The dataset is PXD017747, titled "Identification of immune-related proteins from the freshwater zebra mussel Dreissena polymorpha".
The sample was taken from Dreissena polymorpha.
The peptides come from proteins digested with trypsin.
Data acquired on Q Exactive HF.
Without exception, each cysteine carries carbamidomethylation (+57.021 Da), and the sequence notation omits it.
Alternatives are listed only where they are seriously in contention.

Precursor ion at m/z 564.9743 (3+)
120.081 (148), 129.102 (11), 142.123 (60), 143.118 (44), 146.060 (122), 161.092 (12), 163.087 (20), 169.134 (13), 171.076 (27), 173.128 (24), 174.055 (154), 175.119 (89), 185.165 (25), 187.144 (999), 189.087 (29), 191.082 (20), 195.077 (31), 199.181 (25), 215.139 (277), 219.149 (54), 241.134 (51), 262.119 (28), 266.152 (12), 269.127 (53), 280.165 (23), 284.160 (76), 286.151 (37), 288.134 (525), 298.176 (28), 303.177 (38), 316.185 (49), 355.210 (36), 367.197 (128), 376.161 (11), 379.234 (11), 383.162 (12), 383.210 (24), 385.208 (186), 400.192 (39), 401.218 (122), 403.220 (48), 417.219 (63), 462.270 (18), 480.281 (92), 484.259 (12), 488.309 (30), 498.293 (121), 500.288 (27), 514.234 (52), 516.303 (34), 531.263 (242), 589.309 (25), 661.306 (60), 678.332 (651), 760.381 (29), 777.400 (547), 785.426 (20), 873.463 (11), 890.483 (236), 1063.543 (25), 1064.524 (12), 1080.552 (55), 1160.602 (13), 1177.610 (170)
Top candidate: TITSIPW[Trp->Kynurenin]IVFNNQR
Chance of being right: 0.90
Elemental formula: C77H121N21O22 | Monoisotopic mass: 1691.8995 Da | Precursor mass error: +0.9 ppm | From protein: Uncharacterized protein (DPMN_037633, A0A9D4MFQ2) | Location: 78-91 | Organism: Dreissena polymorpha
Labelled peaks: y1 175.119 | y2 303.177 | y3 417.219 | y4 531.263 | y5 678.332 | y6 777.400 | y7 890.483 | y8 1080.552 | y9 1177.610 | y9^2+ 589.309 | b2 215.139 | b3 316.185 | b4 403.220 | b5 516.303 | y2-17 286.151 | y3-17 400.192 | y4-17 514.234 | y5-17 661.306 | y7-17 873.463 | b3-18 298.176 | b4-18 385.208 | b5-18 498.293 | b7-18 785.426 | a2 187.144 | a5 488.309 | TS-28 internal 161.092 | TS-18 internal 171.076 | TS internal 189.087 | FN internal 262.119 | PW[Trp->Kynurenin] internal 288.134 | FNN internal 376.161 | IPW[Trp->Kynurenin] internal 401.218 | PW[Trp->Kynurenin]IV internal 500.288 | immonium F 120.081